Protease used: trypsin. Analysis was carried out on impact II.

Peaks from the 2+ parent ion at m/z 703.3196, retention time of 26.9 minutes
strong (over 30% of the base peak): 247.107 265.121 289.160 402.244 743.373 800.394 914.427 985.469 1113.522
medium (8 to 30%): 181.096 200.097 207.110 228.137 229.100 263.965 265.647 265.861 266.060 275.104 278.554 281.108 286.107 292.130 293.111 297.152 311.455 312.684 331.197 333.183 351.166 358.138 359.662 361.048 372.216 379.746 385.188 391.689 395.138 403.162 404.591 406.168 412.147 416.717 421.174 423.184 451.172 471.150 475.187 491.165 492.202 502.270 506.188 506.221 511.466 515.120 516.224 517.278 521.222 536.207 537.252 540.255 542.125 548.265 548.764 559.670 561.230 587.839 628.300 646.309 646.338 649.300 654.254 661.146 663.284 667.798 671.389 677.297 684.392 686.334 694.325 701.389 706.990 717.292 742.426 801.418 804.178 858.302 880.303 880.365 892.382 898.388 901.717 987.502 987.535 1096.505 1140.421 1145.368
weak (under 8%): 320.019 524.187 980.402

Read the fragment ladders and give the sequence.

Converting the precursor at m/z 703.3196 (2+) to neutral mass gives 1404.625 Da.

y series, C-terminal end first, starting from the mass of water plus a proton (19.018):
y2 289.160: +270.142 = possibly N + R
y3 402.244: +113.084 = L/I
y4 517.278: +115.034 = D
y5 646.309: +129.031 = E
y6 743.373: +97.064 = P
y7 800.394: +57.021 = G
y8 914.427: +114.033 = N
y9 985.469: +71.042 = A
y10 1113.522: +128.053 = Q
Step from the final y ion to the whole peptide (MH+): 292.11 = possibly E + Y

b ladder, read from the N-terminal end, beginning with a proton (1.007):
b2 293.111: +292.104 = possibly E + Y
b3 421.174: +128.063 = Q
b4 492.202: +71.028 = A
b6 663.284: +171.082 = possibly G + N

The steps fix (292.104 Da)QANGPEDL(270.142 Da), where a mass stands for residues that they leave open. L stands for leucine or isoleucine, which have the same mass.

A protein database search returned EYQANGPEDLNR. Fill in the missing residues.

The gap of 292.104 is EY, calculated 292.106.
The gap of 270.142 is NR, calculated 270.144.
Whole peptide: calculated 1404.627 Da, measured 1404.625.

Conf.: 0.99
Peak identities:
- 289.160: y2
- 402.244: y3
- 517.278: y4
- 646.309: y5
- 743.373: y6
- 800.394: y7
- 914.427: y8
- 985.469: y9
- 1113.522: y10
- 293.111: b2
- 421.174: b3
- 492.202: b4
- 663.284: b6
- 628.300: y5-H2O
- 391.689: y7-H2O^2+
- 1096.505: y10-NH3
- 548.265: y10-H2O^2+
- 548.764: y10-NH3^2+
- 275.104: b2-H2O
- 403.162: b3-H2O
- 475.187: b4-NH3
- 265.121: a2
- 694.325: prec-H2O^2+
- 292.130: YQ internal